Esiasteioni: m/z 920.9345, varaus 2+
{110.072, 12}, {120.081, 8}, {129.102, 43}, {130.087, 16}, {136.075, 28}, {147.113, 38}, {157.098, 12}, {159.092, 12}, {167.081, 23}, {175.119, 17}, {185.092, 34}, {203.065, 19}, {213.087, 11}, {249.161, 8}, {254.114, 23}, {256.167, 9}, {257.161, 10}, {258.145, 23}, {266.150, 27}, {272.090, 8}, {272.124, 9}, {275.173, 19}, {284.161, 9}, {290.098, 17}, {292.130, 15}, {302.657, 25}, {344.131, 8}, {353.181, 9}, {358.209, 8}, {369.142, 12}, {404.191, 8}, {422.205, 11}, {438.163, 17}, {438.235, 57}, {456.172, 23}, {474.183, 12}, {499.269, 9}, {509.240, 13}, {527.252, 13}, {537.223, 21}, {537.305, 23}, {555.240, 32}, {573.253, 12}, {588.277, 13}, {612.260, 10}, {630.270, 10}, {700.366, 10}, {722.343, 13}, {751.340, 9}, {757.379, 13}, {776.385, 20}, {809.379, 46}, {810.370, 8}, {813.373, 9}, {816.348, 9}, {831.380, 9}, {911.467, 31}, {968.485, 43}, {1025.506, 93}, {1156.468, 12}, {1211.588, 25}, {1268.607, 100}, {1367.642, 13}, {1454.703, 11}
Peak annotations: 147.113 is y1+ | 275.173 is y2+ | 438.235 is y3+ | 537.305 is y4+ | 700.366 is y5+ | 757.379 is y6+ | 911.467 is y8+ | 968.485 is y9+ | 1025.506 is y10+ | 1211.588 is y11+ | 1268.607 is y12+ | 1454.703 is y14+ | 776.385 is y15++ | 203.065 is b2+ | 290.098 is b3+ | 474.183 is b5+ | 573.253 is b6+ | 630.270 is b7+ | 816.348 is b8+ | 129.102 is y1-H2O+ | 130.087 is y1-NH3+ | 257.161 is y2-H2O+ | 258.145 is y2-NH3+ | 272.090 is b3-H2O+ | 369.142 is b4-H2O+ | 456.172 is b5-H2O+ | 555.240 is b6-H2O+ | 612.260 is b7-H2O+ | 157.098 is int(VG) | 167.081 is int(SP-H2O) | 185.092 is int(SP) | 254.114 is int(SPS-H2O) | 266.150 is int(PSV-H2O) | 272.124 is int(SPS) | 284.161 is int(PSV) | 292.130 is int(YQ) | 136.075 is imm. Y | 159.092 is imm. W
Proposed peptides:
* SDSPSVGWGGPGGYVYQK | confident
Calculated monoisotopic mass: 1839.8428 Da | Error: +6.3 ppm | Backbone bonds with an ion: 15 of 17 | Protein match: Methylenetetrahydrofolate reductase (LOC100846793, I1GLP9) | Residues: 450-467 | Taxon: Brachypodium distachyon | Precursor neutral mass: 1839.854 Da | Order not fixed by the main ion series: S1-D2, P11-G12

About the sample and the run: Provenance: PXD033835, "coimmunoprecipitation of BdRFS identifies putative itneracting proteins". In terms of species, the sample is from Brachypodium distachyon. The study looks for proteins that interact with the Brachypodium distachyon Regulator of Stress and Flowering protein (BdRFS) in healthy leaf tissue. An N-terminally His-SUMO-tagged BdRFS, truncated by its first 45 residues to make it soluble, was used as bait for co-immunoprecipitation, and the eluted proteins were identified by LC-MS/MS. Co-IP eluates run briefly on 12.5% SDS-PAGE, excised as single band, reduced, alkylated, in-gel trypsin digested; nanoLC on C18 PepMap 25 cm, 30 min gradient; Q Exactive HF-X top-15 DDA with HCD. Recorded for this sample: material: leaf; health: healthy; extract: co-immunoprecipitation eluate, in-gel trypsin digest. Digestion of the proteins employed trypsin. Fragmentation by HCD.